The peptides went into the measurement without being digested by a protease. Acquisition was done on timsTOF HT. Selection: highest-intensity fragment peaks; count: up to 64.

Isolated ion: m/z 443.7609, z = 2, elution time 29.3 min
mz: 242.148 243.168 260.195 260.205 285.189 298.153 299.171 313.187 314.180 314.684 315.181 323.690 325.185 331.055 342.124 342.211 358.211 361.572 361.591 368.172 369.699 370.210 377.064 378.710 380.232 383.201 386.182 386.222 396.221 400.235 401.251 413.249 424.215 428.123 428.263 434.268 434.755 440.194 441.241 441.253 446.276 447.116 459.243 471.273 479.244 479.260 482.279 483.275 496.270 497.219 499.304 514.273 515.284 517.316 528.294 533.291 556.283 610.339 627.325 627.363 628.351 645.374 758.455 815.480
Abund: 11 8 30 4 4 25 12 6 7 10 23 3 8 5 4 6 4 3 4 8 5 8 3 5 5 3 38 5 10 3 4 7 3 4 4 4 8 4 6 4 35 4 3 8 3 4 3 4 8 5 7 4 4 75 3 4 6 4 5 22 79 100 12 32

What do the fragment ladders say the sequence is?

Precursor record: m/z 443.7609 | charge 2+ | neutral mass 885.507 Da.

y ladder, read from the C-terminal end, beginning with water plus a proton (19.018):
y2 260.195: +241.177 = a gap that could be K + L/I
y3 446.276: +186.081 = W
y4 517.316: +71.040 = A
y5 645.374: +128.058 = Q
y6 758.455: +113.081 = L/I
y7 815.480: +57.025 = G
From the last y ion to the intact peptide (MH+): 71.03 = A

The b ions, taken from the N-terminus, build up from a proton (1.007):
b? 242.148: +241.141 = a gap that could be L/I + Q
b? 370.210: +128.062 = Q
b? 441.241: +71.031 = A
b? 627.325: +186.084 = W
From the final b ion to the full peptide (MH+, water subtracted): 241.18 = a gap that could be K + L/I

Reading, N- to C-terminus: AGLQAW<gap 241.177> (unresolved stretches are given as masses). Any L could be I.

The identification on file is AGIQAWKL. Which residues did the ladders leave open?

- KL: calculated 241.179, observed 241.177
Total: 885.507 Da calculated, 885.507 Da from the precursor.

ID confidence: 99%
Identified fragments: 260.195: y2; 446.276: y3; 517.316: y4; 645.374: y5; 758.455: y6; 815.480: y7; 242.148: b3; 370.210: b4; 441.241: b5; 627.325: b6; 243.168: y2-NH3; 428.263: y3-H2O; 499.304: y4-H2O; 628.351: y5-NH3; 424.215: b5-NH3; 369.699: b7-NH3 2+; 342.211: a4; 413.249: a5; 434.755: prec-H2O 2+; 299.171: int(GIQ); 313.187: int(IQA); 315.181: int(WK); 386.182: int(QAW); 386.222: int(AWK)